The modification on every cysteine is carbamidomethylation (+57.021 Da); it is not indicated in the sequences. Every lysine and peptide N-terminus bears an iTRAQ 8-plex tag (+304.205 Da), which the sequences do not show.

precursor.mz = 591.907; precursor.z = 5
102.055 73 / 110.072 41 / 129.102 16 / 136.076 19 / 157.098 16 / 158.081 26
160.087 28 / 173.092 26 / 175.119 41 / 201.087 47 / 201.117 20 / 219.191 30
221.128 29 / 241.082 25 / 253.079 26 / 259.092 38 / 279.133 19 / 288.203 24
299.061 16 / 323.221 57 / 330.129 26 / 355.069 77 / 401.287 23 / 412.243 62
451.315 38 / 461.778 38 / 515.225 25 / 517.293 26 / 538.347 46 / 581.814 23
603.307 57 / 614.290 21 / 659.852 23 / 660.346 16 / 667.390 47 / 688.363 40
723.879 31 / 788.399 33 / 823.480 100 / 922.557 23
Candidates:
  TFEHVASEIGAEEAEEVGVEHLLR [near certain, 99%]
Calculated mass: 2954.4928 Da | Matched intensity: 68% | Protein match: 26S proteasome non-ATPase regulatory subunit 7 (C7M84_022601, A0A423U670) | Position in protein: 157-180 | Taxon: Penaeus vannamei | Observed mass: 2954.499 Da | Order not shown by the fragments: T1-E8, E13-E16, G18-V19
Peak identities:
m/z 102.055: E immonium
m/z 110.072: H immonium
m/z 129.102: internal-VG-CO
m/z 157.098: internal-VG
m/z 173.092: internal-AE-CO
m/z 175.119: y1+
m/z 201.087: internal-AE
m/z 241.082: internal-EE-H2O
m/z 259.092: internal-EE
m/z 288.203: y2+
m/z 330.129: internal-AEE
m/z 401.287: y3+
m/z 412.243: y7++
m/z 461.778: y8++
m/z 517.293: y9-H2O++
m/z 538.347: y4+
m/z 581.814: y10-H2O++
m/z 603.307: b8++
m/z 659.852: b9++
m/z 667.390: y5+
m/z 688.363: b10++
m/z 723.879: b11++
m/z 788.399: b12++
m/z 823.480: y7+
m/z 922.557: y8+

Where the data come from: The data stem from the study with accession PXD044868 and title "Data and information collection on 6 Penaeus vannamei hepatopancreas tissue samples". Sample species: Penaeus vannamei. Hepatopancreas protein extraction, iTRAQ labelling of pooled subgroups (3 per group), LC-MS/MS on a Q Exactive HF. Conditions of this sample: material: hepatopancreas; treatment: white spot syndrome virus infection; time: 12 h post infection. Cleavage enzyme: trypsin. Data were collected on Q Exactive HF.